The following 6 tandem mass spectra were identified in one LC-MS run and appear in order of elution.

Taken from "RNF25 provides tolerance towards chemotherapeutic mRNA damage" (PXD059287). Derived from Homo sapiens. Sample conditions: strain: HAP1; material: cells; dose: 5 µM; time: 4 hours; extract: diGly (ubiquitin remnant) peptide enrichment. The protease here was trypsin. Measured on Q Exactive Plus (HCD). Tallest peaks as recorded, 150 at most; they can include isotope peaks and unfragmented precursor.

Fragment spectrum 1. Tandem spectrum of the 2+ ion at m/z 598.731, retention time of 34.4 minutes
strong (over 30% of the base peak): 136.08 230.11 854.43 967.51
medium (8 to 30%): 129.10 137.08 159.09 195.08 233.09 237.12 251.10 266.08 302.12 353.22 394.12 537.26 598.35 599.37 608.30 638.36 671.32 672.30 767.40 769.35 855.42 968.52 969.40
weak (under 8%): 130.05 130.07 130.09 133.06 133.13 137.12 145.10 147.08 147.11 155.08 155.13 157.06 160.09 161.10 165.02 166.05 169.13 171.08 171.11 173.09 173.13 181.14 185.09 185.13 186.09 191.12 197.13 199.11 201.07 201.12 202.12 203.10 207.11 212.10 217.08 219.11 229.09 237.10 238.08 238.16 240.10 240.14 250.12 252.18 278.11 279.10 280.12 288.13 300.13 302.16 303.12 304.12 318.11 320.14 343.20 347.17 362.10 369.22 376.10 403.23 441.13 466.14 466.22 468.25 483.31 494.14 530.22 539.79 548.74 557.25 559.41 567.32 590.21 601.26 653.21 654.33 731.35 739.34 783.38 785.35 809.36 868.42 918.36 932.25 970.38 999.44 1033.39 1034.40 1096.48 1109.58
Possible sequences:
* YDDMAAC[+125.0477]M[+15.9949]K[+8.0142]	highly likely, 90%
Peak annotations: 136.08 (imm(Y)), 137.08 (imm(Y) 13C), 137.12 (y1-H2O), 155.13 (y1), 238.16 (y2-CH4SO), 251.10 (a2), 279.10 (b2), 302.16 (y2), 318.11 (internal DMA), 394.12 (b3), 466.22 (y3-CH4SO), 530.22 (y3), 537.26 (y4-CH4SO), 590.21 (precursor-NH3 2+), 601.26 (y4), 608.30 (y5-CH4SO), 672.30 (y5), 739.34 (y6-CH4SO), 918.36 (y7), 1033.39 (y8), 1034.40 (y8 13C)

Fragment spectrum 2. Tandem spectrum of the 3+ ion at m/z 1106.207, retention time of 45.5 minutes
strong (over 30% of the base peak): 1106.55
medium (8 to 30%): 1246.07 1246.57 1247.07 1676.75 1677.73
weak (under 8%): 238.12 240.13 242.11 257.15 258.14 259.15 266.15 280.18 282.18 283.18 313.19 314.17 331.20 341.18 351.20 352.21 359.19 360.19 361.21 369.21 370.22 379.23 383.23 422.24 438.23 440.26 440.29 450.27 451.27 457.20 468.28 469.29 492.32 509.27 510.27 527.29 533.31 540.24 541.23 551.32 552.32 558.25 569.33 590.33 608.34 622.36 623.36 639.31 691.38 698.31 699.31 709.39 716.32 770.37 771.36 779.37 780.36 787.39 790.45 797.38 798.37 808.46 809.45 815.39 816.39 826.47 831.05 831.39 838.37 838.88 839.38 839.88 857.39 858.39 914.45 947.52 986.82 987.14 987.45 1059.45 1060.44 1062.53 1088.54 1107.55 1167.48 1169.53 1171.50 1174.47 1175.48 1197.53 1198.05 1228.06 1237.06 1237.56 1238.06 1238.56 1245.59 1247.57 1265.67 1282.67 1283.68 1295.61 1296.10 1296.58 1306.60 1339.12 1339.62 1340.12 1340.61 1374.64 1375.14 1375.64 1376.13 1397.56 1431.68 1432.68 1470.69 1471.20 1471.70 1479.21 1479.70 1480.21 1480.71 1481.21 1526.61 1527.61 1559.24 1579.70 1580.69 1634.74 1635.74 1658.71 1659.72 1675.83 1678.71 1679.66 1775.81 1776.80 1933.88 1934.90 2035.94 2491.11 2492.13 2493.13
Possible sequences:
* TVGTPIASVPGSTNTGTVPGSEK[Label:2H(4)]DSDSMETEEK[Label:2H(4)]	almost certain, 99%
Peak annotations: 240.13 (b3-H2O), 242.11 (internal PGS), 258.14 (b3), 259.15 (b3 13C), 280.18 (y2), 282.18 (internal PIA), 283.18 (internal PIA 13C), 331.20 (a4), 341.18 (b4-H2O), 359.19 (b4), 360.19 (b4 13C), 369.21 (internal GTPI), 370.22 (internal GTPI 13C), 383.23 (internal TPIA), 438.23 (b5-H2O), 457.20 (internal PGSTN), 468.28 (internal PIASV), 469.29 (internal PIASV 13C), 510.27 (y4), 551.32 (b6-H2O), 552.32 (b6-H2O 13C), 558.25 (internal PGSTNT), 569.33 (b6), 622.36 (b7-H2O), 623.36 (b7-H2O 13C), 639.31 (y5), 709.39 (b8-H2O), 808.46 (b9-H2O), 826.47 (b9), 838.88 (y15 2+), 839.38 (y15 2+ 13C), 839.88 (y15 2+ 13C2), 857.39 (y7), 858.39 (y7 13C), 1059.45 (y9), 1174.47 (y10), 1175.48 (y10 13C), 1197.53 (y23 2+), 1237.06 (y24-H2O 2+), 1237.56 (y24-H2O 2+ 13C), 1238.06 (y24-H2O 2+ 13C2), 1238.56 (y24-H2O 2+ 13C3), 1246.07 (y24 2+), 1246.57 (y24 2+ 13C), 1247.07 (y24 2+ 13C2), 1247.57 (y24 2+ 13C3), 1282.67 (b14), 1283.68 (b14 13C), 1295.61 (y25 2+), 1296.10 (y25 2+ 13C), 1306.60 (y11), 1339.12 (y26 2+), 1339.62 (y26 2+ 13C), 1340.12 (y26 2+ 13C2), 1340.61 (y26 2+ 13C3), 1374.64 (y27 2+), 1375.14 (y27 2+ 13C), 1375.64 (y27 2+ 13C2), 1376.13 (y27 2+ 13C3), 1470.69 (y29-H2O 2+), 1471.20 (y29-H2O 2+ 13C), 1471.70 (y29-H2O 2+ 13C2), 1479.70 (y29 2+), 1480.21 (y29 2+ 13C), 1480.71 (y29 2+ 13C2), 1481.21 (y29 2+ 13C3), 1579.70 (y14), 1580.69 (y14 13C), 1676.75 (y15), 1775.81 (y16), 1776.80 (y16 13C), 1933.88 (y18), 1934.90 (y18 13C), 2491.11 (y24), 2492.13 (y24 13C), 2493.13 (y24 13C2)

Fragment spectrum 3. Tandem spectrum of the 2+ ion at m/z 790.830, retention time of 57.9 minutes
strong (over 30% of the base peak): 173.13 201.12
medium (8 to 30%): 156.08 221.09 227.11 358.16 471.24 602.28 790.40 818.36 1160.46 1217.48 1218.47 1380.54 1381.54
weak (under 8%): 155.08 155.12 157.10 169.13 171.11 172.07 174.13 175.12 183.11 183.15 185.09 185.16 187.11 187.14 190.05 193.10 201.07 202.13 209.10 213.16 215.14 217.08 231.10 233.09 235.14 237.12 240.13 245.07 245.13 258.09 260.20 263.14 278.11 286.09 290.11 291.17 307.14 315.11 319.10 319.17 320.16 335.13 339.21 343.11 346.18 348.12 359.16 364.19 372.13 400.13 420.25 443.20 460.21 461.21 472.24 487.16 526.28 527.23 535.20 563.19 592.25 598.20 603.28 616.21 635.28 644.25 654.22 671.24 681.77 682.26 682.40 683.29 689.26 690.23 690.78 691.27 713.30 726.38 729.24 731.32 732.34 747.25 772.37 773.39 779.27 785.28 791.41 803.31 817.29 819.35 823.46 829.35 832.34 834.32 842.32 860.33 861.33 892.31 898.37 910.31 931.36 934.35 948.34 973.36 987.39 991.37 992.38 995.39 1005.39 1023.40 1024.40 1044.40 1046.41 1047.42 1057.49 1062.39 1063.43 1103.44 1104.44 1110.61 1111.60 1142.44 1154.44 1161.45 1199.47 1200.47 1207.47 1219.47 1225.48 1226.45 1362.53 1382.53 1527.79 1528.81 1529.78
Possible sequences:
* TVYGGGC[+125.0477]SEMLMAH	highly likely, 90%
Peak annotations: 156.08 (y1), 172.07 (internal GGG), 173.13 (a2), 174.13 (a2 13C), 183.11 (b2-H2O), 193.10 (internal YG-CO), 201.12 (b2), 202.13 (b2 13C), 209.10 (y2-H2O), 217.08 (internal SE), 221.09 (internal YG), 227.11 (y2), 235.14 (internal VY-CO), 245.13 (internal ML), 258.09 (internal GC[+125.0477]-CO), 263.14 (internal VY), 278.11 (internal YGG), 286.09 (internal GC[+125.0477]), 320.16 (internal VYG), 335.13 (internal YGGG), 343.11 (internal GGC[+125.0477]), 346.18 (b3-H2O), 348.12 (internal SEM), 358.16 (y3), 359.16 (y3 13C), 364.19 (b3), 400.13 (internal GGGC[+125.0477]), 461.21 (internal SEML), 471.24 (y4), 472.24 (y4 13C), 602.28 (y5), 603.28 (y5 13C), 681.77 (y12-H2O 2+), 690.78 (y12 2+), 691.27 (y12 2+ 13C), 731.32 (y6), 818.36 (y7), 819.35 (y7 13C), 832.34 (b8-H2O), 1046.41 (y8), 1047.42 (y8 13C), 1103.44 (y9), 1104.44 (y9 13C), 1142.44 (y10-H2O), 1160.46 (y10), 1199.47 (y11-H2O), 1200.47 (y11-H2O 13C), 1217.48 (y11), 1218.47 (y11 13C), 1219.47 (y11 13C2), 1362.53 (y12-H2O), 1380.54 (y12), 1381.54 (y12 13C)

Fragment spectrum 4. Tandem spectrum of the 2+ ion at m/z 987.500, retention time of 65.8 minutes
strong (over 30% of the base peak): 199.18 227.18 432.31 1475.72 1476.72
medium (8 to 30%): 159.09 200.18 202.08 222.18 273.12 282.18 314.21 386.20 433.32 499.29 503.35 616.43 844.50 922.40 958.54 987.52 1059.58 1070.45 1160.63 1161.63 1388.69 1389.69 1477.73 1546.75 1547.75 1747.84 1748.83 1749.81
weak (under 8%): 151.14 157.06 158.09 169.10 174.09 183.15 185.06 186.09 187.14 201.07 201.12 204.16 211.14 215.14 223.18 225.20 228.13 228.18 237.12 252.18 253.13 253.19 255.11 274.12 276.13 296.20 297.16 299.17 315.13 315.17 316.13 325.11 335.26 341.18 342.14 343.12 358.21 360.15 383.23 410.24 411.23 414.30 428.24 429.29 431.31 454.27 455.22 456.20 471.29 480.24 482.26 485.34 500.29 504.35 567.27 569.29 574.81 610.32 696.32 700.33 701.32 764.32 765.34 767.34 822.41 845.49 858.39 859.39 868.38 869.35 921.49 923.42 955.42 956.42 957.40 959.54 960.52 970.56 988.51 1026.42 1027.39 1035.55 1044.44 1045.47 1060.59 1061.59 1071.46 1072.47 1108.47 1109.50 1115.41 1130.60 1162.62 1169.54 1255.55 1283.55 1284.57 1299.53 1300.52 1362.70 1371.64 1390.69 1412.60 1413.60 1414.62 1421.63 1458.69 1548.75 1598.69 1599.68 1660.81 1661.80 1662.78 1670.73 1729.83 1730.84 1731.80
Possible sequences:
* IISNASC[+125.0477]TTNC[+125.0477]LAPLAK[+4.0251]	highly likely, 90%
Peak annotations: 151.14 (y1), 158.09 (internal NA-CO), 169.10 (internal AP), 174.09 (internal SN-CO), 183.15 (internal PL-CO), 186.09 (internal NA), 199.18 (a2), 200.18 (a2 13C), 201.12 (internal IS), 202.08 (internal SN), 204.16 (y2-H2O), 211.14 (internal PL), 222.18 (y2), 223.18 (y2 13C), 227.18 (b2), 228.18 (b2 13C), 255.11 (internal SNA-H2O), 273.12 (internal SNA), 274.12 (internal SNA 13C), 282.18 (internal LAP), 296.20 (b3-H2O), 314.21 (b3), 335.26 (y3), 360.15 (internal SNAS), 386.20 (internal ISNA), 410.24 (b4-H2O), 411.23 (b4-NH3), 414.30 (y4-H2O), 432.31 (y4), 433.32 (y4 13C), 471.29 (a5), 482.26 (b5-NH3), 499.29 (b5), 500.29 (b5 13C), 503.35 (y5), 504.35 (y5 13C), 569.29 (b6-NH3), 616.43 (y6), 844.50 (y7), 958.54 (y8), 959.54 (y8 13C), 1059.58 (y9), 1060.59 (y9 13C), 1160.63 (y10), 1161.63 (y10 13C), 1388.69 (y11), 1389.69 (y11 13C), 1390.69 (y11 13C2), 1458.69 (y12-NH3), 1475.72 (y12), 1476.72 (y12 13C), 1477.73 (y12 13C2), 1546.75 (y13), 1547.75 (y13 13C), 1548.75 (y13 13C2), 1660.81 (y14), 1729.83 (y15-H2O), 1730.84 (y15-H2O 13C), 1747.84 (y15)

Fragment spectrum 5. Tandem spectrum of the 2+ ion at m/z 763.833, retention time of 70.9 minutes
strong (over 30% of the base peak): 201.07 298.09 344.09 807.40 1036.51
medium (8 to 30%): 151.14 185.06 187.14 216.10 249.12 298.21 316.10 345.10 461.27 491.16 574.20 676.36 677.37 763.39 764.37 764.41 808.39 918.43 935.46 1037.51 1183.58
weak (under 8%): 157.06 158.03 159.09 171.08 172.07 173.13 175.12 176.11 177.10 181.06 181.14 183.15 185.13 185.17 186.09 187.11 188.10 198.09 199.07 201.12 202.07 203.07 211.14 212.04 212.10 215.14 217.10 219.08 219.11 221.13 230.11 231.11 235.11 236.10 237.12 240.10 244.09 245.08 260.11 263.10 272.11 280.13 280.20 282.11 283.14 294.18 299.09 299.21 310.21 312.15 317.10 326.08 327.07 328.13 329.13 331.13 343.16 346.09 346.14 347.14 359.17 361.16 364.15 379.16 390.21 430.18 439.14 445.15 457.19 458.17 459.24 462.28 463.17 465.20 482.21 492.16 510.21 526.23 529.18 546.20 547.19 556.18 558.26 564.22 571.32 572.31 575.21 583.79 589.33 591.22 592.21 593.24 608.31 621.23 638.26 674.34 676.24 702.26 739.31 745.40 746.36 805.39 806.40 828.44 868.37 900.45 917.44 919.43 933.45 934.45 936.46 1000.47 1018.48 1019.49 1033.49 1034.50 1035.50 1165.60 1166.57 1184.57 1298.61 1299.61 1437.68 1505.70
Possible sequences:
* C[+125.0477]DFTQMSQYFK[+4.0251]	highly likely, 90%
Peak annotations: 151.14 (y1), 188.10 (internal SQ-CO), 198.09 (internal SQ-H2O), 201.07 (a1), 202.07 (a1 13C), 212.10 (internal TQ-H2O), 216.10 (internal SQ), 217.10 (internal SQ 13C), 219.08 (internal MS), 221.13 (internal FT-CO), 230.11 (internal TQ), 231.11 (internal FT-H2O), 235.11 (internal DF-CO), 249.12 (internal FT), 260.11 (internal QM), 263.10 (internal DF), 280.20 (y2-H2O), 298.21 (y2), 299.21 (y2 13C), 316.10 (a2), 317.10 (a2 13C), 326.08 (b2-H2O), 329.13 (internal QMS-H2O), 344.09 (b2), 345.10 (b2 13C), 346.14 (internal DFT-H2O), 347.14 (internal QMS), 361.16 (internal TQM), 364.15 (internal DFT), 379.16 (internal SQY), 461.27 (y3), 463.17 (a3), 491.16 (b3), 492.16 (b3 13C), 526.23 (internal SQYF), 564.22 (a4), 571.32 (y4-H2O), 572.31 (y4-NH3), 574.20 (b4-H2O), 589.33 (y4), 592.21 (b4), 676.36 (y5), 677.37 (y5 13C), 702.26 (b5-H2O), 807.40 (y6), 917.44 (y7-H2O), 918.43 (y7-NH3), 919.43 (y7-NH3 13C), 935.46 (y7), 936.46 (y7 13C), 1019.49 (y8-NH3), 1036.51 (y8), 1037.51 (y8 13C), 1183.58 (y9), 1298.61 (y10), 1299.61 (y10 13C)

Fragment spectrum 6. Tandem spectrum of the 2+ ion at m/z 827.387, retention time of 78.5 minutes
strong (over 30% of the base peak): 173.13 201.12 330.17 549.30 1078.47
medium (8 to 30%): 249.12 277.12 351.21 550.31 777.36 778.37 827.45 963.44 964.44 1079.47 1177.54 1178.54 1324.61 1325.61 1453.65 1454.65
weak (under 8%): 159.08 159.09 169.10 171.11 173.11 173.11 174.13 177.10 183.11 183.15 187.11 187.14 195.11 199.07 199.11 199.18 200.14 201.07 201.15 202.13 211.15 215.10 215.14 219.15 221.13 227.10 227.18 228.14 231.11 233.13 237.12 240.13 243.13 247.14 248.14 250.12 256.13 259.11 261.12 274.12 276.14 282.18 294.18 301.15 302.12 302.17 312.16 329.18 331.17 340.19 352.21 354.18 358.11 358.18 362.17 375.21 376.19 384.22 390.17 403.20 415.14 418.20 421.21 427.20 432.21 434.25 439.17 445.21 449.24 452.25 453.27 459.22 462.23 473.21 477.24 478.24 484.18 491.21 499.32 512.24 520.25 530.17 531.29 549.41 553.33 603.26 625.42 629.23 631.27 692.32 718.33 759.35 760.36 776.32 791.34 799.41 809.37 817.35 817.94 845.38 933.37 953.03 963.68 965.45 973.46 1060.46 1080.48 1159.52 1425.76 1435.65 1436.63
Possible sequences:
* SIQ[+0.9840]FVDWC[+125.0477]PTGFK	highly likely, 90%
Peak annotations: 159.08 (internal TG), 159.09 (imm(W)), 171.11 (internal PT-CO), 173.13 (a2), 174.13 (a2 13C), 183.11 (b2-H2O), 187.11 (internal VD-CO), 199.11 (internal PT), 201.12 (b2), 202.13 (b2 13C), 215.10 (internal VD), 215.14 (internal IQ[+0.9840]-CO), 219.15 (internal FV-CO), 243.13 (internal IQ[+0.9840]), 247.14 (internal FV), 249.12 (internal Q[+0.9840]F-CO), 256.13 (internal PTG), 274.12 (internal DW-CO), 277.12 (internal Q[+0.9840]F), 294.18 (y2), 302.12 (internal DW), 302.17 (a3), 312.16 (b3-H2O), 330.17 (b3), 331.17 (b3 13C), 351.21 (y3), 352.21 (y3 13C), 362.17 (internal FVD), 376.19 (internal Q[+0.9840]FV), 403.20 (internal PTGF), 415.14 (internal WC[+125.0477]), 449.24 (a4), 452.25 (y4), 459.22 (b4-H2O), 477.24 (b4), 484.18 (internal C[+125.0477]PTG), 491.21 (internal Q[+0.9840]FVD), 530.17 (internal DWC[+125.0477]), 531.29 (y5-H2O), 549.30 (y5), 550.31 (y5 13C), 759.35 (y6-H2O), 760.36 (y6-H2O 13C), 777.36 (y6), 778.37 (y6 13C), 963.44 (y7), 964.44 (y7 13C), 965.45 (y7 13C2), 1060.46 (y8-H2O), 1078.47 (y8), 1079.47 (y8 13C), 1159.52 (y9-H2O), 1177.54 (y9), 1178.54 (y9 13C), 1324.61 (y10), 1325.61 (y10 13C), 1436.63 (y11-NH3), 1453.65 (y11), 1454.65 (y11 13C)